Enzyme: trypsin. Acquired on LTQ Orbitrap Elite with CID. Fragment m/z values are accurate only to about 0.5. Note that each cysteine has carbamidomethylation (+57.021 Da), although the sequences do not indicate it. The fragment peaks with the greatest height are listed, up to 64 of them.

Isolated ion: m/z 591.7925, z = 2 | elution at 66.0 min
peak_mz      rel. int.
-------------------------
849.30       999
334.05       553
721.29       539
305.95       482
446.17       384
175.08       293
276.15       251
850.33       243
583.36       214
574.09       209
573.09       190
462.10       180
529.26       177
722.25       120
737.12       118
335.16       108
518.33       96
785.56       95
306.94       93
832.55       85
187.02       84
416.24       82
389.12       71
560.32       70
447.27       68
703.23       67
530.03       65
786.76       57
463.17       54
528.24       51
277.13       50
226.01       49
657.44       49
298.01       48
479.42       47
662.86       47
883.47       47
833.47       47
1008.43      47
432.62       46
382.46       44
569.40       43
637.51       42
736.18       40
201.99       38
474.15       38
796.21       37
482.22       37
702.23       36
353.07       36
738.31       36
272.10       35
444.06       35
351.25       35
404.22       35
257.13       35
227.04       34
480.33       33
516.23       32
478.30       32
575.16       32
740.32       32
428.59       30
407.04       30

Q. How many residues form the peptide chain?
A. Length: 9 residues.

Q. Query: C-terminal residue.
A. It is arginine (R).

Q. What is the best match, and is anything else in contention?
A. FWQQM[+15.9949]GLTR
Probability correct: 99%

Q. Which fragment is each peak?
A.
849.30 y7
334.05 b2
721.29 y6
305.95 a2
446.17 y4
175.08 y1
276.15 y2
850.33 y7 isotope
573.09 b4-NH3
462.10 b3
722.25 y6 isotope
737.12 b5
518.33 y8^2+
416.24 y7-H2O^2+
389.12 y3
447.27 y4 isotope
703.23 y6-H2O
463.17 b3 isotope
1008.43 b8
738.31 b5 isotope
444.06 b3-H2O

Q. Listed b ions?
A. b2, b3, b5 and b8.

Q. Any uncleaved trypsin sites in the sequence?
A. There are none.

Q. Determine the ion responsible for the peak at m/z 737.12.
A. That's b5 at m/z 737.12, in other words the first 5 residues (FWQQM), charge 1+.

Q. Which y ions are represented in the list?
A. y1, y2, y3, y4, y6, y7 and y8.